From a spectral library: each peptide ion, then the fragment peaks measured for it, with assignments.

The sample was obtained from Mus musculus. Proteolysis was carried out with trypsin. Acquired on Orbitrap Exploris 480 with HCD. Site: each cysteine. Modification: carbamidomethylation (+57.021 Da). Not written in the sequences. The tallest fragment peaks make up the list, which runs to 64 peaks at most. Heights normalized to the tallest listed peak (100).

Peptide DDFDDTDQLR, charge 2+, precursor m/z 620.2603
110.071:41; 112.086:4 imm R-NH3; 120.081:55 imm F; 129.102:14; 130.066:3; 130.086:6; 133.044:4; 136.075:100
147.113:11; 158.092:5 y1-NH3; 159.077:4; 166.062:4; 169.133:4; 175.119:28 y1; 185.055:13; 201.123:6
203.066:12 a2; 209.141:3; 227.805:4; 231.061:23 b2; 235.115:5; 235.146:4; 237.134:8; 244.165:15
249.159:4; 263.104:4; 267.108:8; 279.099:3; 279.136:4; 318.125:4; 332.125:4; 335.146:4
366.131:3; 374.663:47; 394.124:15; 416.261:11 y3; 424.199:8; 465.195:4; 474.241:3; 482.218:24
505.730:5; 531.287:6 y4; 557.304:20; 603.311:4; 611.259:43 parent-H2O 2+; 632.335:15 y5; 731.290:5; 747.362:19 y6
748.319:80; 759.309:3; 774.346:6; 775.319:7; 787.375:4; 835.412:3; 836.509:7; 837.502:3
847.386:21; 862.388:22 y7; 887.431:4; 964.449:5; 971.446:4; 1009.459:7 y8; 1010.458:8 y8 iso1; 1011.484:4
Confidence: firm

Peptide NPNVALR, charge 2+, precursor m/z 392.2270
110.071:25; 112.087:5 imm R-NH3; 113.071:5; 114.042:6; 116.071:7; 120.081:25; 129.066:6; 129.102:32
130.086:17; 136.075:36; 147.113:27; 158.092:7 y1-NH3; 175.119:51 y1; 183.112:8; 195.075:14 b2-NH3; 199.180:29
201.123:18; 204.135:5; 212.103:10 b2; 221.128:19; 224.548:10; 227.175:8; 229.118:31; 234.146:5
246.561:8; 250.080:5; 266.122:6; 272.135:5; 275.170:8; 279.149:15; 288.203:15 y2; 292.093:5
310.176:14; 321.156:9; 331.198:6; 332.195:8; 335.205:10 y6 2+; 359.240:35 y3; 360.198:9; 363.050:5
366.199:5; 375.201:24; 412.178:6; 421.184:6; 422.215:10; 429.198:8; 440.227:14; 440.691:5
449.696:9; 457.251:100; 458.312:24 y4; 460.240:19; 520.253:6; 535.255:8; 536.344:5; 539.290:6
555.329:8 y5-NH3; 556.320:41; 557.292:37; 562.296:8; 572.353:28 y5; 590.265:5; 671.347:31; 687.377:6
Confidence: firm

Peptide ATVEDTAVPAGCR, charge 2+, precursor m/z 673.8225
110.071:8; 129.102:8; 136.075:3; 141.101:2 internal PA-CO; 145.097:6 a2; 147.113:6; 155.081:6 b2-H2O; 169.097:3 internal PA
173.092:13 b2; 173.128:7 internal TV-CO; 175.119:12 y1; 201.123:10 internal TV; 209.128:2; 217.082:2 internal DT; 226.154:2; 229.118:8 internal VE
244.165:3 a3; 254.150:25 b3-H2O; 260.196:3; 270.108:4 internal DTA-H2O; 272.160:5 b3; 288.118:2 internal DTA; 325.186:2 internal VPAG; 328.113:4 internal EDT-H2O
330.166:2 y6 2+; 341.220:5; 343.196:2; 344.145:7 internal VED; 346.124:3 internal EDT; 375.144:2 y3-NH3; 381.141:3; 392.168:3 y3
399.150:6; 401.201:2 b4; 416.155:4; 417.159:5 internal EDTA; 445.195:3 y4-H2O; 463.208:3 y4; 498.222:4 b5-H2O; 500.224:4
516.229:5 b5; 542.248:2; 543.235:14 y5-NH3; 547.282:4; 560.260:100 y5; 562.258:6; 581.256:3; 599.265:5 b6-H2O
617.282:3 b6; 642.311:2; 652.296:3; 656.358:3; 657.346:3; 659.329:26 y6; 670.303:5 b7-H2O; 730.365:25 y7
820.381:3; 831.413:27 y8; 928.430:3 y9-H2O; 946.440:32 y9; 1057.478:6 y10-H2O; 1075.484:25 y10; 1077.471:4; 1174.545:5 y11
Confidence: firm

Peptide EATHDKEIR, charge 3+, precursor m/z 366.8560
110.071:34 imm H; 112.087:5 imm R-NH3; 115.087:3; 124.040:7; 129.066:4; 129.102:22; 130.086:5; 147.113:7
155.080:9; 157.133:4; 158.092:3 y1-NH3; 159.092:4; 169.133:74; 173.092:4 a2; 175.119:45 y1; 183.113:4
197.106:4; 197.128:18; 201.087:3 b2; 225.098:5; 225.122:6; 226.119:6; 227.784:4; 227.814:4
239.115:7; 240.136:3; 244.165:4; 252.144:3; 253.092:4; 268.637:12; 272.859:4; 273.644:4
275.209:4; 284.161:4; 288.203:11 y2; 295.150:7; 312.179:15; 318.173:8; 349.757:3; 357.697:4
360.850:4 parent-H2O 3+; 361.189:5; 376.191:3; 385.778:5; 399.216:10 y6 2+; 401.216:4; 417.245:5 y3; 432.202:4
449.238:13; 476.241:6; 504.248:8; 505.258:4; 511.265:4; 512.250:4; 518.258:3; 519.245:8
529.271:5; 536.268:100; 545.340:5 y4; 601.281:4; 617.329:4; 618.302:20; 635.337:45; 660.369:6 y5
Confidence: firm

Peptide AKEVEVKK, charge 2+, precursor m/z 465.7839
110.071:4; 129.102:100 y1-H2O; 130.086:8 y1-NH3; 147.113:12 y1; 155.118:3; 166.086:2; 175.119:2; 183.113:4 b2-NH3
195.113:1; 200.139:10 b2; 201.123:2 internal EV-CO; 211.108:2 internal EV-H2O; 227.793:2; 228.170:6 internal VK; 229.118:5 internal EV; 240.134:2
257.197:2 y2-H2O; 275.207:10 y2; 286.139:3; 311.172:2 b3-H2O; 329.182:6 b3; 340.150:2 internal EVE-H2O; 357.213:2 y6-H2O 2+; 358.161:9 internal EVE
374.277:6 y3; 385.208:2; 400.251:1; 412.750:1; 421.754:3 y7-NH3 2+; 428.248:1 b4; 430.266:8 y7 2+; 439.219:1
456.778:1 parent-H2O 2+; 457.228:3 internal EVEV; 485.302:1; 503.319:4 y4; 514.251:1; 539.281:1 b5-H2O; 557.298:2 b5; 585.319:2
602.386:11 y5; 647.349:1; 656.361:2 b6; 683.358:1; 713.421:7 y6-H2O; 714.412:2; 717.379:2; 731.428:30 y6
802.466:1; 859.525:1 y7
Confidence: firm